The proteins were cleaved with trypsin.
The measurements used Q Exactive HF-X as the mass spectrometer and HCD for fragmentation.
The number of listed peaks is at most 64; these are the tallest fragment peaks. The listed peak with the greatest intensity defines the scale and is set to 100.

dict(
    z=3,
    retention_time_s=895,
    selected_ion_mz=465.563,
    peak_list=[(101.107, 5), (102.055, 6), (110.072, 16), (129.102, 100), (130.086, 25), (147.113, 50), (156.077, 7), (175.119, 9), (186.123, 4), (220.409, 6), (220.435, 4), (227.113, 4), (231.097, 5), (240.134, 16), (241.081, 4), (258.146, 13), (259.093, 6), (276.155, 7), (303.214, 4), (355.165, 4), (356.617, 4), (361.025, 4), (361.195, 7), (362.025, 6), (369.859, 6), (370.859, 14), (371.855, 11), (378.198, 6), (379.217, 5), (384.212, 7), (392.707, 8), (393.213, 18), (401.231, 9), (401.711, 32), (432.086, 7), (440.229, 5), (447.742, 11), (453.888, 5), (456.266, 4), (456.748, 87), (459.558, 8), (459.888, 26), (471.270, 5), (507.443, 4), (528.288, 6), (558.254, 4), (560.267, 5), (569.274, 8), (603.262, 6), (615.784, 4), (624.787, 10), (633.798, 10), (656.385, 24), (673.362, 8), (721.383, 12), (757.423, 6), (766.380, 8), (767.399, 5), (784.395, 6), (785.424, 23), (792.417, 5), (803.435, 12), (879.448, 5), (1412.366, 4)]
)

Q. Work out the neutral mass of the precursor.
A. First m/z − 1.00728, then × 3: 1393.667 Da.

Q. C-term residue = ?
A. Lysine [K].

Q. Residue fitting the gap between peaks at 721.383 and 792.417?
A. Here the gap is 71.034, a match for alanine (A) with its residue mass of 71.037.

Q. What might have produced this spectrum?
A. KEEESAGGTKGSSK
Reliability: 0.99
Alternatives: none

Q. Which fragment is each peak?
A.
| m/z | ion |
|---|---|
| 101.107 | a1 |
| 102.055 | E immonium |
| 129.102 | y1-H2O |
| 130.086 | y1-NH3 |
| 147.113 | y1 |
| 240.134 | b2-H2O |
| 258.146 | b2 |
| 361.195 | y8++ |
| 378.198 | y4 |
| 440.229 | y10++ |
| 459.558 | parent-H2O+++ |
| 459.888 | parent-NH3+++ |
| 560.267 | y12-H2O++ |
| 569.274 | y12++ |
| 603.262 | b5 |
| 615.784 | b13-H2O++ |
| 624.787 | b13++ |
| 633.798 | y13++ |
| 721.383 | y8 |
| 792.417 | y9 |
| 879.448 | y10 |